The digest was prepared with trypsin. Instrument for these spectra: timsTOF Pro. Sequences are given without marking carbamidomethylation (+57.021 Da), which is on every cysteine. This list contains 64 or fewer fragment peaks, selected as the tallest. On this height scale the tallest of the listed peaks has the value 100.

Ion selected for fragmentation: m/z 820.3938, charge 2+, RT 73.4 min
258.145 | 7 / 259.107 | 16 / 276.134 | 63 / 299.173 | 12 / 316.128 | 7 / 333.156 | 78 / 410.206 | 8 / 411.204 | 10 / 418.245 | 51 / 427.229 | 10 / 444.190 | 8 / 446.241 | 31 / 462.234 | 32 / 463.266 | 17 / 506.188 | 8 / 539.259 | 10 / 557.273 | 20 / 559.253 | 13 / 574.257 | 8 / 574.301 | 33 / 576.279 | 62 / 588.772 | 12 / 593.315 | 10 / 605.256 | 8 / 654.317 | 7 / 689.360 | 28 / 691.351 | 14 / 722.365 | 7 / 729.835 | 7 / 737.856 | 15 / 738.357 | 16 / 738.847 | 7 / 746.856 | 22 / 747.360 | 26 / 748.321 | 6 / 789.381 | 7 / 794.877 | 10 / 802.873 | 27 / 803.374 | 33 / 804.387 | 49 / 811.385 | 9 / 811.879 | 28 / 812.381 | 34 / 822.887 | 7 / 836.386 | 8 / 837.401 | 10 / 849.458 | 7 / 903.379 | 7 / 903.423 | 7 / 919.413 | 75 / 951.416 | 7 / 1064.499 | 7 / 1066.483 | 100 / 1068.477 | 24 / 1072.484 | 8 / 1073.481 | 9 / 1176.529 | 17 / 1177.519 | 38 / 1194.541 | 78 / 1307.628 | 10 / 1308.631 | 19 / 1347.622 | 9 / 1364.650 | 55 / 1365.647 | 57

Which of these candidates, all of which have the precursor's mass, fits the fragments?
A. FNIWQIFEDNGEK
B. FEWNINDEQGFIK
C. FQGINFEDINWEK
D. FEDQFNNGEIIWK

It's C: FQGINFEDINWEK. b and y ions matched to peaks: 3 for A, 2 for B, 14 for C and 1 for D.

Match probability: 99%
Fragment matches:
| m/z | ion |
|---|---|
| 333.156 | b3+ |
| 1194.541 | y9+ |
| 276.134 | b2+ |
| 576.279 | y4+ |
| 418.245 | a4+ |
| 804.387 | y6+ |
| 1177.519 | y9-NH3+ |
| 812.381 | prec-NH3++ 13C |
| 462.234 | y3+ |
| 446.241 | b4+ |
| 811.879 | prec-NH3++ |
| 689.360 | y5+ |
| 747.360 | y12++ 13C |
| 746.856 | y12++ |
| 1176.529 | y9-H2O+ |
| 259.107 | b2-NH3+ |
| 738.357 | y12-H2O++ 13C |
| 737.856 | y12-H2O++ |
| 559.253 | y4-NH3+ |
| 588.772 | y9-H2O++ |
| 299.173 | int. QGI |
| 1307.628 | y10+ |
| 811.385 | prec-H2O++ |
| 506.188 | int. NFED |
| 836.386 | b7+ |
| 951.416 | b8+ |
| 316.128 | b3-NH3+ |
| 258.145 | y2-H2O+ |
| 654.317 | y10++ |
| 1064.499 | b9+ |